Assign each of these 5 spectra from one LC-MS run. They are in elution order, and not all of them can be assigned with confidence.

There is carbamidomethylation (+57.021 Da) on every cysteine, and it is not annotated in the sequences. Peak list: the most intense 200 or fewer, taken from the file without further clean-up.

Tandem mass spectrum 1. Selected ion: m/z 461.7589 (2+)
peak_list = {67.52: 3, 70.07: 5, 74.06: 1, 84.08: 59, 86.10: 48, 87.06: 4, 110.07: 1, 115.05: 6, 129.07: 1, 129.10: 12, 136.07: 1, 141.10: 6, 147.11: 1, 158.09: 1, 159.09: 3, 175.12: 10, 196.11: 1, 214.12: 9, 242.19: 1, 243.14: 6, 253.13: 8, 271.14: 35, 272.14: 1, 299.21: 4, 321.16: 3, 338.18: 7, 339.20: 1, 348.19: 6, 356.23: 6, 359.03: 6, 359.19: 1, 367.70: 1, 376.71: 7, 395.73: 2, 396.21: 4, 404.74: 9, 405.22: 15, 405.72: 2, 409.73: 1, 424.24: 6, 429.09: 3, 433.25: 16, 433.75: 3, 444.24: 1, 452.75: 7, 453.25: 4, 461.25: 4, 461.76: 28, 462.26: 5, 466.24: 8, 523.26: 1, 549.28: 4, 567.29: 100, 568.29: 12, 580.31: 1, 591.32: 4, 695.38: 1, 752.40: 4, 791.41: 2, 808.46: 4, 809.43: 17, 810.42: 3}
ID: none found

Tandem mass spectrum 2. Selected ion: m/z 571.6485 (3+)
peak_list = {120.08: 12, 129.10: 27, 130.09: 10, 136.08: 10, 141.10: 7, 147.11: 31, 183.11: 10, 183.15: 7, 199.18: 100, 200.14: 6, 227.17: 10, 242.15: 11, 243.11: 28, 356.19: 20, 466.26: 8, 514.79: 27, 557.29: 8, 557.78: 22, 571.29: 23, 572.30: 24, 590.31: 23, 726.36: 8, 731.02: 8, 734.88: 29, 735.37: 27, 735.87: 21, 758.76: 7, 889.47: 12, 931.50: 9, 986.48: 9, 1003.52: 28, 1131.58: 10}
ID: LIQNIQNGK[+114.0429]ENSIK
Confidence: 90%
Competing matches: none
Peak assignments:
147.11 → y1
590.31 → y5
889.47 → y7
1003.52 → y8
1131.58 → y9
227.17 → b2
129.10 → y1-H2O
130.09 → y1-NH3
557.29 → y9-H2O^2+
557.78 → y9-NH3^2+
734.88 → y12-H2O^2+
199.18 → a2
242.15 → internal IQ
243.11 → internal QN
356.19 → internal IQN
735.37 → y12-H2O^2+ isotope
735.87 → y12-H2O^2+ 2nd isotope

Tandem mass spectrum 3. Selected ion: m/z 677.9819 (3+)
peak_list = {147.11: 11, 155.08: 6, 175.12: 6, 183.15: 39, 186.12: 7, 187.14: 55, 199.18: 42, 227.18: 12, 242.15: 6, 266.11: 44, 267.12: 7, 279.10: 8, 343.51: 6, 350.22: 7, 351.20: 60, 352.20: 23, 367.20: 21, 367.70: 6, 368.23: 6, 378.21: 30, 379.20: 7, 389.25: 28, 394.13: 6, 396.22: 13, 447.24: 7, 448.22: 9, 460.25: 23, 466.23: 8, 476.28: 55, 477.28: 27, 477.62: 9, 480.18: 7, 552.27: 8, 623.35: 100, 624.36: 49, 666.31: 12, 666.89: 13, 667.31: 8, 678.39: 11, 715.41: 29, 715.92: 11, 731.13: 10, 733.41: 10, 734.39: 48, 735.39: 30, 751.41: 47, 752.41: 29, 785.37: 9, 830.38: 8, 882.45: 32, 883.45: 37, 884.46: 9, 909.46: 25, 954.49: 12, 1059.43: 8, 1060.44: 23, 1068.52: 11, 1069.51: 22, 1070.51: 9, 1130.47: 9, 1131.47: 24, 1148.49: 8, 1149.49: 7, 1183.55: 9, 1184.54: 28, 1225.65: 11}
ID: none found

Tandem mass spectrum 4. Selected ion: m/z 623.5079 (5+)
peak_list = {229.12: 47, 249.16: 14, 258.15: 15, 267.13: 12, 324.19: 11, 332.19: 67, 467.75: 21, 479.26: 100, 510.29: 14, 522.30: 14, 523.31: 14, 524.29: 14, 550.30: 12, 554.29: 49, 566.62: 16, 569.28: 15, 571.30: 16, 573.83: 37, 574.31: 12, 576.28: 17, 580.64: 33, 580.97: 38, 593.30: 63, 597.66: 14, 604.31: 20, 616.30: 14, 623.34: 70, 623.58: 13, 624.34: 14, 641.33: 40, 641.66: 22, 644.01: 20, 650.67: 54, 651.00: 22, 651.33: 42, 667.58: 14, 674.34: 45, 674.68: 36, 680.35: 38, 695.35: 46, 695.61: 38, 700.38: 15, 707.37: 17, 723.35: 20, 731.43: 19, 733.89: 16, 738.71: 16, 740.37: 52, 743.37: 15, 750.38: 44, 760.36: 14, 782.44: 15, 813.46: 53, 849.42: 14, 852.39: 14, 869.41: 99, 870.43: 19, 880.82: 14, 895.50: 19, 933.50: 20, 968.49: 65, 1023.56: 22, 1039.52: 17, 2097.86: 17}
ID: unassigned

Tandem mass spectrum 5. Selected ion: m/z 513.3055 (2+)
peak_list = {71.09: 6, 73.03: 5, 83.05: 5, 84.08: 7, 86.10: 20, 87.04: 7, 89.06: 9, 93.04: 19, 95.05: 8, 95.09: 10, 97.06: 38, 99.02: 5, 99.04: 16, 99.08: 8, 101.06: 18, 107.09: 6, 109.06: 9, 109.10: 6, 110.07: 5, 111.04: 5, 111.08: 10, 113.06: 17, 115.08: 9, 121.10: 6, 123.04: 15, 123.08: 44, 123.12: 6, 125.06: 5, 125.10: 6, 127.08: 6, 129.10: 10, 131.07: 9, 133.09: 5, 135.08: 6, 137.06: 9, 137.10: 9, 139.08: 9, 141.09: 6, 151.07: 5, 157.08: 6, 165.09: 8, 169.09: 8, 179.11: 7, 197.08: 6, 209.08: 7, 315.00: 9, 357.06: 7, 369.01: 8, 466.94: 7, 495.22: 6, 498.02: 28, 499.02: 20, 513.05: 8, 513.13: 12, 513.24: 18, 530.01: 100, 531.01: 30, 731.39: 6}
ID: not identified

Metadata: The sample comes from Mus musculus. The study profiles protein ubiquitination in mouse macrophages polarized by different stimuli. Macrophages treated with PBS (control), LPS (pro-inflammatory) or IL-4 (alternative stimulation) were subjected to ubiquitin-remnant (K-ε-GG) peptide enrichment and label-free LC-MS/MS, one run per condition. Recorded for this sample: material: macrophages; treatment: interleukin-4; extract: K-ε-GG ubiquitin remnant peptide enrichment. Protease: trypsin. Fragmentation was carried out by HCD, with Q Exactive as the instrument.